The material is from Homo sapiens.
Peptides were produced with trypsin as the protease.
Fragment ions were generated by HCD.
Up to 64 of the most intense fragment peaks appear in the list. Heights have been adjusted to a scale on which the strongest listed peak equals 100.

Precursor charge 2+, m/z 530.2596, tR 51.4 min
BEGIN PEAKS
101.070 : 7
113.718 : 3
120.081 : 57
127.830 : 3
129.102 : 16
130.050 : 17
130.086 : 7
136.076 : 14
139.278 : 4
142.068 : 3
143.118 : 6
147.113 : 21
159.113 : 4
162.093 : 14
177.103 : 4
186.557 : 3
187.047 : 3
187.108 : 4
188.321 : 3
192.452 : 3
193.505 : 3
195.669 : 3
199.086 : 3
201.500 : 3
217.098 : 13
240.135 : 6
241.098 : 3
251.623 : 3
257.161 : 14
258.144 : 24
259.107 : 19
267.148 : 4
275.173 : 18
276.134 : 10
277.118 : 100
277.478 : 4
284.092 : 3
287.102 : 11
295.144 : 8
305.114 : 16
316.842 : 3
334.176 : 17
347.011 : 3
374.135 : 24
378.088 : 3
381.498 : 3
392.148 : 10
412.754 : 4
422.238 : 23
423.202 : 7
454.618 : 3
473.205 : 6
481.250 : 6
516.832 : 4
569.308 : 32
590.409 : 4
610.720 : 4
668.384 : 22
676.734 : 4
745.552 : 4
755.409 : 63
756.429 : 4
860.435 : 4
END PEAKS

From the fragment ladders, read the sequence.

With m/z 530.2596 and charge 2+, the precursor has a neutral mass of 1058.505 Da.

y series | from C-terminus | start H2O + H+ (19.018):
y1 147.113: +128.095 = K
y2 275.173: +128.060 = Q
y3 422.238: +147.065 = F
y4 569.308: +147.070 = F
y5 668.384: +99.076 = V
y6 755.409: +87.025 = S
Taking the last y ion from MH+ leaves 304.10 = an unread stretch

In the b series, reading runs from the N-terminus and begins at a proton (1.007):
b 305.114: +304.107 = an unread stretch
b 392.148: +87.034 = S

So far the sequence reads [304.107 Da]SVFFQK, with masses in place of the unread parts.

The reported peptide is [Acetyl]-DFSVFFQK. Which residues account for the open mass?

304.107 = [Acetyl]-DF (calculated 304.106)
The whole peptide comes to 1058.507 Da, against 1058.505 measured.

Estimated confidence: high, 99%
Peak assignments: 101.070 = imm Q; 120.081 = imm F; 129.102 = y1-H2O; 130.050 = a1; 130.086 = y1-NH3; 147.113 = y1; 159.113 = int. SV-CO; 187.108 = int. SV; 257.161 = y2-H2O; 258.144 = y2-NH3; 267.148 = int. FF-CO; 275.173 = y2; 276.134 = int. FQ; 277.118 = a2; 287.102 = b2-H2O; 295.144 = int. FF; 305.114 = b2; 334.176 = int. FSV; 374.135 = b3-H2O; 392.148 = b3; 422.238 = y3; 423.202 = int. FFQ; 473.205 = b4-H2O; 569.308 = y4; 668.384 = y5; 755.409 = y6